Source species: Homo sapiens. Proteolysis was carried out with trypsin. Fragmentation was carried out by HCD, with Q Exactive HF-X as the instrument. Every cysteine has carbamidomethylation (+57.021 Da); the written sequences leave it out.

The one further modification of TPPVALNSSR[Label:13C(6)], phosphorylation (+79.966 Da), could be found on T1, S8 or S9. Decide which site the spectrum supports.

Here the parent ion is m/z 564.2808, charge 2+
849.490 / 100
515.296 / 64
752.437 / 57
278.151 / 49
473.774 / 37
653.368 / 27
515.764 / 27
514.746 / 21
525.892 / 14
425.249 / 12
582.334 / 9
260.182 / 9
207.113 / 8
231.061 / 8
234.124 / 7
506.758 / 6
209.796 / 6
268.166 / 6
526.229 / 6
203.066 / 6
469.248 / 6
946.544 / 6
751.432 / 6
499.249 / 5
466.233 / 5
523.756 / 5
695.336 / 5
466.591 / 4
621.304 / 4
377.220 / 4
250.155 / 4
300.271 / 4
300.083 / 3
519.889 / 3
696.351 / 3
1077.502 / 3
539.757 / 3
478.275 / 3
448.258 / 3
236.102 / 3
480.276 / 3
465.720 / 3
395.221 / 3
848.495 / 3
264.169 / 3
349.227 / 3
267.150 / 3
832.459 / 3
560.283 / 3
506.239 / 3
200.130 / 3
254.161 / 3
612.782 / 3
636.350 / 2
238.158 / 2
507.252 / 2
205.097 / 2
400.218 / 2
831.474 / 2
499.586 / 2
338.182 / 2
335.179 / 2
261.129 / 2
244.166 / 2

Localized to T1: T[Phospho]PPVALNSSR[Label:13C(6)]. Compatible with y9(2+) at 473.774, y7 at 752.437 and y8 at 849.490: T1. Not compatible: S8. Fits T1, not S9: y9(2+) at 473.774, y7 at 752.437 and y8 at 849.490.

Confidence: confident, 99%
What each peak is: {"469.248": "y4", "582.334": "y5", "653.368": "y6", "752.437": "y7", "849.490": "y8", "425.249": "y8(2+)", "946.544": "y9", "473.774": "y9(2+)", "338.182": "y3-NH3", "831.474": "y8-H2O", "832.459": "y8-NH3", "278.151": "b3-H3PO4", "377.220": "b4-H3PO4", "448.258": "b5-H3PO4", "515.296": "prec-H3PO4(2+)", "268.166": "internal PVA"}